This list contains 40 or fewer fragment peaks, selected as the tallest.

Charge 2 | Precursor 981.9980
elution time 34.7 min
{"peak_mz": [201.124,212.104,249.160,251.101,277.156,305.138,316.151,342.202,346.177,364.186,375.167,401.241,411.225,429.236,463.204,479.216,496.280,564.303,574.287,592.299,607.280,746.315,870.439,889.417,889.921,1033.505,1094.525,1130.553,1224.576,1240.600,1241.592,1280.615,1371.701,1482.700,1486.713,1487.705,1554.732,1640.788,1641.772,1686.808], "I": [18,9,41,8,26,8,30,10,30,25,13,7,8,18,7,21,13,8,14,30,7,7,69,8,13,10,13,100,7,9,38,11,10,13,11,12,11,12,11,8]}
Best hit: IYSLDIQPYPNYYSVK, probability 0.99
Precursor mass error: +2.0 ppm; Bond coverage: 8 of 15; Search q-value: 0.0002
Annotation:
| m/z | ion |
|---|---|
| 1130.553 | y9 |
| 870.439 | y7 |
| 249.160 | a2 |
| 1241.592 | y10-NH3 |
| 346.177 | b3-H2O |
| 592.299 | b5 |
| 316.151 | int(SLD) |
| 277.156 | b2 |
| 364.186 | b3 |
| 479.216 | int(YSLD) |
| 429.236 | int(SLDI) |
| 201.124 | int(SL) |
| 574.287 | b5-H2O |
| 375.167 | int(YPN) |
| 496.280 | y4 |
| 1487.705 | y12+i |
| 1486.713 | y12 |
| 1033.505 | y8 |
| 1371.701 | y11 |
| 342.202 | int(LDI) |
| 1240.600 | y10-H2O |
| 212.104 | int(PN) |
| 564.303 | a5 |
| 251.101 | int(YS) |

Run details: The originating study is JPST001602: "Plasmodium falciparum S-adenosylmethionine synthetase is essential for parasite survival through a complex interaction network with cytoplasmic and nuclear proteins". Biotin labelling (50 µM); streptavidin bead enrichment; SP3 tryptic digestion; nanoLC on HSS-T3 C18 with a 40-min gradient; Orbitrap Exploris 480 positive-mode DDA Top10; label-free quantification in MaxQuant; three technical replicates. Recorded for this sample: organism: Plasmodium falciparum; strain: NF54; extract: streptavidin pull-down of biotinylated proteins; method: nanoLC-MS/MS Orbitrap Exploris 480 DDA positive mode. Protease used: trypsin. Peptides were fragmented with HCD.